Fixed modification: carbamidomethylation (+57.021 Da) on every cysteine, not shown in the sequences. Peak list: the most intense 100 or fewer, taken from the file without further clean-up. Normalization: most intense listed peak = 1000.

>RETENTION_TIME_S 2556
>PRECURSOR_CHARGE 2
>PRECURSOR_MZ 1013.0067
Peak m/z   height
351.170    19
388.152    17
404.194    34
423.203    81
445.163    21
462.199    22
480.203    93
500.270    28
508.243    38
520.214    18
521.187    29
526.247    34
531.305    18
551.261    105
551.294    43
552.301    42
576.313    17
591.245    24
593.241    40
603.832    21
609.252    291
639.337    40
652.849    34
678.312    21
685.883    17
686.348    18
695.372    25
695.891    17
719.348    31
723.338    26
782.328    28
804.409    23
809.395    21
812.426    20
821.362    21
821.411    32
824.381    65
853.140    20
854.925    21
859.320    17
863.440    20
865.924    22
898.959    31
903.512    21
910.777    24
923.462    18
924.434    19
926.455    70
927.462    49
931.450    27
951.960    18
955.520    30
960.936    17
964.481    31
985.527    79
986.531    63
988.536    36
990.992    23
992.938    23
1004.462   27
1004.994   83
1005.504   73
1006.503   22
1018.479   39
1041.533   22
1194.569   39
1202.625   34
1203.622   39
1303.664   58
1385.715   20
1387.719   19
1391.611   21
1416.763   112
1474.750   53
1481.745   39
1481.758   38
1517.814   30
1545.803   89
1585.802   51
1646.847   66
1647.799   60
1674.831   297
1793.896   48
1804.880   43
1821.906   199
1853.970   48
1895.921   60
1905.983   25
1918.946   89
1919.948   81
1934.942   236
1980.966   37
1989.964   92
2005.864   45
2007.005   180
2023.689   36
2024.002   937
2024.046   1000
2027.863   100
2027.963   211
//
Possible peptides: {"FFQQPALRDVTIEEFNA": "99%"}
Molecular formula: C93H137N23O28; Theoretical neutral mass: 2024.0003 Da; Precursor error: -0.7 ppm; Share of listed intensity explained: 29%; Cleavages seen: 11 of 16; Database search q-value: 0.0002; Protein match: Galactokinase (galK, P0A6T4); Protein positions: 236-252; Measured neutral mass: 2023.999 Da; Cleavage: one end was not made by the enzyme
Peak annotations:
mz,ion
351.17,y3+
480.20,y4+
609.25,y5+
1474.75,y13+
865.92,y15++
423.20,b3+
551.26,b4+
719.35,b6+
988.54,b8+
1202.63,b10+
1303.66,b11+
1416.76,b12+
1545.80,b13+
1674.83,b14+
1821.91,b15+
462.20,y4-H2O+
591.25,y5-H2O+
1585.80,y14-NH3+
1804.88,b15-NH3+
1918.95,b16-NH3+
1517.81,a13+
1646.85,a14+
404.19,int. FQQ
1203.62,b10+ 13C
1919.95,b16-NH3+ 13C

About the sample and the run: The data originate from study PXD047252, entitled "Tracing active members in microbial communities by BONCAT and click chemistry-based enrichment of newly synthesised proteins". The study's record names Saccharomyces cerevisiae and Escherichia coli str. K-12 substr. W3110. The sample: extract: newly synthesised protein eluate (amino acid-blocked streptavidin beads). Proteolytic enzyme: trypsin. Instrument: Bruker Daltonics timsTOF series.